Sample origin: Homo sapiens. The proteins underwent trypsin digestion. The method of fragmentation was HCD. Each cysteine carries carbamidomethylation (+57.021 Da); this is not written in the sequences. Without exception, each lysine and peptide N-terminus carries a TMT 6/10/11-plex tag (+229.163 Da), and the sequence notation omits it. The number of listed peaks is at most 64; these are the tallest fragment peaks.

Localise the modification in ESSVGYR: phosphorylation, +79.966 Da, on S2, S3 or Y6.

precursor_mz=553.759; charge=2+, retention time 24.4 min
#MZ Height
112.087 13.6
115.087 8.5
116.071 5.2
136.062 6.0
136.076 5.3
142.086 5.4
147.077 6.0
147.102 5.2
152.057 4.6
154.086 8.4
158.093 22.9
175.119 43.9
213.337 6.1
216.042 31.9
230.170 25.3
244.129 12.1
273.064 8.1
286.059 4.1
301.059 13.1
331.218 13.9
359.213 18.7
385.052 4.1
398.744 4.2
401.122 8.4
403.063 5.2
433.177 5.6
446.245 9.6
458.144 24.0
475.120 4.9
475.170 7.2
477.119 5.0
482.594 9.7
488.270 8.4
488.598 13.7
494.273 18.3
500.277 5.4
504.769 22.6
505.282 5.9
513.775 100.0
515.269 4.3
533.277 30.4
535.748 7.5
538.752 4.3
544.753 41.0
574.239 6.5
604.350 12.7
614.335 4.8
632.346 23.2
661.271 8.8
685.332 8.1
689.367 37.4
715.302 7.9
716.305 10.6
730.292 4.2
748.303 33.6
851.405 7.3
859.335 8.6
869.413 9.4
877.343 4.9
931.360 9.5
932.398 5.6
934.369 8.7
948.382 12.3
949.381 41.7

Localization to Y6 is in line with b(3) at 533.277, b(4) at 632.346 and b(5) at 689.367; localization to S3 is not. The modification must be on Y6, not on S2, to fit b(3) at 533.277, b(4) at 632.346 and b(5) at 689.367. Site: Y6. Peptide: ESSVGY[Phospho]R.

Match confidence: 99%
Labelled peaks: 175.119 [y(1)], 475.170 [y(3)], 574.239 [y(4)], 661.271 [y(5)], 748.303 [y(6)], 359.213 [b(1)], 446.245 [b(2)], 533.277 [b(3)], 632.346 [b(4)], 689.367 [b(5)], 932.398 [b(6)], 158.093 [y(1)-NH3], 401.122 [y(2)-NH3], 458.144 [y(3)-NH3], 730.292 [y(6)-H2O], 515.269 [b(3)-H2O], 614.335 [b(4)-H2O], 331.218 [a(1)], 505.282 [a(3)], 604.350 [a(4)], 504.769 [precursor-H3PO4(2+)], 544.753 [precursor-H2O(2+)], 244.129 [int(SVG)], 273.064 [int(GY[Phospho]-CO)], 301.059 [int(GY[Phospho])], 112.087 [imm. R-NH3], 136.076 [imm. Y], 216.042 [imm. Y(ph)], 230.170 [tag ion]